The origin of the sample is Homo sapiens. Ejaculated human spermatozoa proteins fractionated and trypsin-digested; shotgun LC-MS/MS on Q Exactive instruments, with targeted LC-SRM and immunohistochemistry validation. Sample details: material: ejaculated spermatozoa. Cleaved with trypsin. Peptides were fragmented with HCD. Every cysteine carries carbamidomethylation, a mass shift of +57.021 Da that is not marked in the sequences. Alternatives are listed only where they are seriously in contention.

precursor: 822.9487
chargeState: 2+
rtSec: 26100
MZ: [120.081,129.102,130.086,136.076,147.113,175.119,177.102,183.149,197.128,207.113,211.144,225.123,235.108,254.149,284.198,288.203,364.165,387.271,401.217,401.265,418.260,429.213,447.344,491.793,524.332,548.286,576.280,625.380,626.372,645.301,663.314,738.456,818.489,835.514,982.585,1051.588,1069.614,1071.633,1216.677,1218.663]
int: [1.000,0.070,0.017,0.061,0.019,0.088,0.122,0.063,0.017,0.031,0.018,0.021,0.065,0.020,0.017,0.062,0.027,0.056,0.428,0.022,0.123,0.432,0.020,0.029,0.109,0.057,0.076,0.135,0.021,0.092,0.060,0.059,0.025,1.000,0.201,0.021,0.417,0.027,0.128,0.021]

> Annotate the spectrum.
| m/z | ion |
|---|---|
| 175.119 | y1 |
| 288.203 | y2 |
| 387.271 | y3 |
| 524.332 | y4 |
| 625.380 | y5 |
| 738.456 | y6 |
| 835.514 | y7 |
| 418.260 | y7²⁺ |
| 982.585 | y8 |
| 491.793 | y8²⁺ |
| 1069.614 | y9 |
| 1216.677 | y10 |
| 225.123 | b2 |
| 429.213 | b4 |
| 576.280 | b5 |
| 663.314 | b6 |
| 818.489 | y7-NH3 |
| 207.113 | b2-H2O |
| 645.301 | b6-H2O |
| 197.128 | a2 |
| 254.149 | a3 |
| 401.217 | a4 |
| 548.286 | a5 |
| 183.149 | internal PI-CO |
| 211.144 | internal PI |
| 235.108 | internal FS |
| 120.081 | imm. F |

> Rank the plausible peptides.
[-17.0265]-QLGFFSFPITHVLR, probability 99%

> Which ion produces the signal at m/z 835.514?
The peak at m/z 835.514 comes from y7, that is, the last 7 residues (PITHVLR), charge 1+.

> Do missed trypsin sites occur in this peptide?
The peptide contains none.